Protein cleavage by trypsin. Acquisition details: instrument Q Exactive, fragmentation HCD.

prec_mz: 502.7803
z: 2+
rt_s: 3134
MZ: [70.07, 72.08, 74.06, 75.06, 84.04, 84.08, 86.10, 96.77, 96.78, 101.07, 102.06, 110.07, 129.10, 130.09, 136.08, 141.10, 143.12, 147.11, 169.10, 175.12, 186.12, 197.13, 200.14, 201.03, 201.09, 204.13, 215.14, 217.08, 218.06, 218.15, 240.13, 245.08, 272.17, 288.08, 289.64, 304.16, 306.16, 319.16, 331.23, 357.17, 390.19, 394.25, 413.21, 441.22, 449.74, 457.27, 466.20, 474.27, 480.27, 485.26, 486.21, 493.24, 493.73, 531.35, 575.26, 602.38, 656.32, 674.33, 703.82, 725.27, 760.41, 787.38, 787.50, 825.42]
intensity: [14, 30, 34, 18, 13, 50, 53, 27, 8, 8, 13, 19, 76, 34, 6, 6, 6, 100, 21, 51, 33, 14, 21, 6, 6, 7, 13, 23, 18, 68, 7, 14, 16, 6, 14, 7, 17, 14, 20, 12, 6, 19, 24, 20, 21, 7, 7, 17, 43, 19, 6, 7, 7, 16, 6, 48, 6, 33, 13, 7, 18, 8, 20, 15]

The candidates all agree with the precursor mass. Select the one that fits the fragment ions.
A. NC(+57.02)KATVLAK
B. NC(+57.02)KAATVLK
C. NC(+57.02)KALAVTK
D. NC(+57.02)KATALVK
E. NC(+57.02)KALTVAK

A: NC(+57.02)KATVLAK.

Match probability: 99%
Ions assigned:
| m/z | ion |
|---|---|
| 147.11 | y1 |
| 218.15 | y2 |
| 331.23 | y3 |
| 531.35 | y5 |
| 602.38 | y6 |
| 575.26 | b5 |
| 674.33 | b6 |
| 129.10 | y1-H2O |
| 130.09 | y1-NH3 |
| 200.14 | y2-H2O |
| 656.32 | b6-H2O |
| 72.08 | V immonium |
| 74.06 | T immonium |
| 84.08 | K-NH3 immonium |
| 86.10 | L/I immonium |